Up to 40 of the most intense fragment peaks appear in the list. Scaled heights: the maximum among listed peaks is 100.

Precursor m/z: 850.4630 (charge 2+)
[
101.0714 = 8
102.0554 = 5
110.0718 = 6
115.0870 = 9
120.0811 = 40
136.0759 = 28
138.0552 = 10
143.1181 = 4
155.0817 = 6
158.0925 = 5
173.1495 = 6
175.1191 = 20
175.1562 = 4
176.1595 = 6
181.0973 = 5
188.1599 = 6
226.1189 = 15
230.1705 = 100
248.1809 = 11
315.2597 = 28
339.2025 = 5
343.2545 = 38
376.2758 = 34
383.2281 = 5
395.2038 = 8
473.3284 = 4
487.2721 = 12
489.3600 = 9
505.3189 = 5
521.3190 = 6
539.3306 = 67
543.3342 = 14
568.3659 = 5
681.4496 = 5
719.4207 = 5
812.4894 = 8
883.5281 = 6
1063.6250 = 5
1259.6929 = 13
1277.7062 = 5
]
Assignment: [TMT6plex]-LPQLMAPT[Phospho]PPGLR 0.99
Mods: a TMT 6/10/11-plex tag on the N-terminus and phosphorylation on T8 | Formula: C71[13C]4H128N18[15N]O21PS | Error: +1.1 ppm | Explained intensity: 55% | Backbone bonds with an ion: 7 of 12 | Protein: Dedicator of cytokinesis protein 6 (DOCK6, Q96HP0) | Location: 2022-2034 | Measured neutral mass: 1698.911 Da | Residues the ladder does not order: P2-Q3, P7-T8, P9-L12
Peak identities:
  101.0714 imm Q
  158.0925 y1-NH3+
  175.1191 y1+
  230.1705 tag ion
  315.2597 a1+
  339.2025 int. PQL
  343.2545 b1+
  539.3306 y5+
  568.3659 b3+
  681.4496 b4+
  719.4207 y7-H3PO4+
  812.4894 b5+
  883.5281 b6+
  1063.6250 b8-H3PO4+
  1259.6929 y12-H3PO4+

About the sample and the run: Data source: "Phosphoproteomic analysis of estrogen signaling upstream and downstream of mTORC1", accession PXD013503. Sampled organism(s): Homo sapiens. Sample conditions: strain: MCF-7; material: cells; mixed conditions: estrogen; estrogen plus rapamycin. The mass spectrometer was Q Exactive.